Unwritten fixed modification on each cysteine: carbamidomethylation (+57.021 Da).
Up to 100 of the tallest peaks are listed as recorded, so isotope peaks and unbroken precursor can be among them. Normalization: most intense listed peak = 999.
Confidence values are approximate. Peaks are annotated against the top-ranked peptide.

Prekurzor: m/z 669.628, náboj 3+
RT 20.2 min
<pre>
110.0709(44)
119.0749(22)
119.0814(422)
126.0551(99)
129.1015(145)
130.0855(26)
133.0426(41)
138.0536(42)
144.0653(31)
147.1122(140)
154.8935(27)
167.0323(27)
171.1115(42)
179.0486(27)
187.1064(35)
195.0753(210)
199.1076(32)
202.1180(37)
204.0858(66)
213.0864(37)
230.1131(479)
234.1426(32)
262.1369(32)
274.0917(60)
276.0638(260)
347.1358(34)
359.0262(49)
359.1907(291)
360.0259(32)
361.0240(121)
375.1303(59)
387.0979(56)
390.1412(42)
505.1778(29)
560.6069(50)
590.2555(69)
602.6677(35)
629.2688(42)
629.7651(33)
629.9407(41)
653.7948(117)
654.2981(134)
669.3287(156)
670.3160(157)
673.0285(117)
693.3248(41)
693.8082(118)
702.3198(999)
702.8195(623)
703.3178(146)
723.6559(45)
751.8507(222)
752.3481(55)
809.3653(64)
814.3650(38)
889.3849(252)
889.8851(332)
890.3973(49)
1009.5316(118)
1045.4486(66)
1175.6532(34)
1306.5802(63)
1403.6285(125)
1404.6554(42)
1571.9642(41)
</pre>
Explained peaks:
129.1015  y1-H2O+
130.0855  y1-NH3+
133.0426  Imm-C(cam)
147.1122  y1+
202.1180  a2+
213.0864  b2-NH3+
230.1131  b2+
262.1369  y2+
276.0638  internal CD
359.1907  y3+
375.1303  internal CDV
390.1412  b3+
505.1778  b4+
590.2555  y5+
653.7948  y11++
654.2981  y11++ iso1
693.3248  y12-H2O++
693.8082  y12-NH3++
702.3198  y12++
702.8195  y12++ iso1
703.3178  y12++ iso2
751.8507  y13++
752.3481  y13++ iso1
809.3653  y14++
889.3849  y15++
889.8851  y15++ iso1
1306.5802  y11+
1403.6285  y12+
Possible peptides:
#1 TQCDVPPNSRFDCAPDK, 0.99
PTMs: only the fixed ones | Elemental formula: C82H127N25O30S2 | Calculated mass: 2005.8622 Da | Explained intensity: 66% | Organism: Homo sapiens | Observed mass: 2005.862 Da | Order not fixed by the main ion series: T1-Q2, P7-D12, C13-A14

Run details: Sample: Homo sapiens. Conditions of this sample: material: urine; clinical group: healthy; extract: protein fraction (ultrafiltration retentate, digested); fraction: fraction 6; method: LC-MS/MS, Q Exactive. Fragmented by HCD.